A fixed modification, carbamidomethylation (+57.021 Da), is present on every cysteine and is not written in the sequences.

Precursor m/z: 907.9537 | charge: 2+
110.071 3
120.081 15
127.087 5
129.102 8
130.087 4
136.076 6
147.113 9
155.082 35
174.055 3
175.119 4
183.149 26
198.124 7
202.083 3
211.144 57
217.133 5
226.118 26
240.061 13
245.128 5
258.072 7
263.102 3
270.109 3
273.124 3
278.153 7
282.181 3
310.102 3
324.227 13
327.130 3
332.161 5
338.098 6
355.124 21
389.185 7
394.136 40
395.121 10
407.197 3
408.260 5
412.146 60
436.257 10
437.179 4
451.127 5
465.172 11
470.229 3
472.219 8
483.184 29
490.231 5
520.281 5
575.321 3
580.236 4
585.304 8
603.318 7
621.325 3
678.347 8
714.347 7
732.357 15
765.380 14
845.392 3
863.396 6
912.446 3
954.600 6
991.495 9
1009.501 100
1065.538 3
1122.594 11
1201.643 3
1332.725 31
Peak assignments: 147.113 -> y1; 278.153 -> y2; 407.197 -> y3; 520.281 -> y4; 621.325 -> y5; 678.347 -> y6; 765.380 -> y7; 912.446 -> y8; 1009.501 -> y9; 1122.594 -> y10; 1332.725 -> y12; 258.072 -> b2; 355.124 -> b3; 412.146 -> b4; 483.184 -> b5; 580.236 -> b6; 129.102 -> y1-18; 130.087 -> y1-17; 389.185 -> y3-18; 603.318 -> y5-18; 991.495 -> y9-18; 240.061 -> b2-18; 338.098 -> b3-17; 394.136 -> b4-18; 395.121 -> b4-17; 465.172 -> b5-18; 327.130 -> a3; 127.087 -> PG-28 internal; 155.082 -> PG internal; 183.149 -> PL-28 internal; 211.144 -> PL internal; 217.133 -> PF-28 internal; 226.118 -> PGA internal; 245.128 -> PF internal; 270.109 -> DPG internal; 282.181 -> APL internal; 324.227 -> PLI internal; 332.161 -> PFS internal; 436.257 -> PGAPL internal; 490.231 -> PFSGT internal; 120.081 -> imm F
Plausible peptides:
* (fo)-NDPGAPLIPFSGTLEMK, 85%
PTMs: formylation on the N-terminus | Chemical formula: C81H127N19O26S | Monoisotopic mass: 1813.8920 Da | Error: +0.4 ppm | Intensity explained: 85% | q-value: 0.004 | Precursor neutral mass: 1813.893 Da

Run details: The study covers Spodoptera frugiperda and Trichoplusia ni. Conditions of this sample: strain: Sf21; material: cells; extract: tryptic peptides, high pH reversed-phase prefractionated; method: MaxQuant Andromeda peak list, HCD FTMS. Peptides were produced with trypsin as the protease. Peaks come from MaxQuant's processed lists, in which most multiply charged fragments are given as 1+.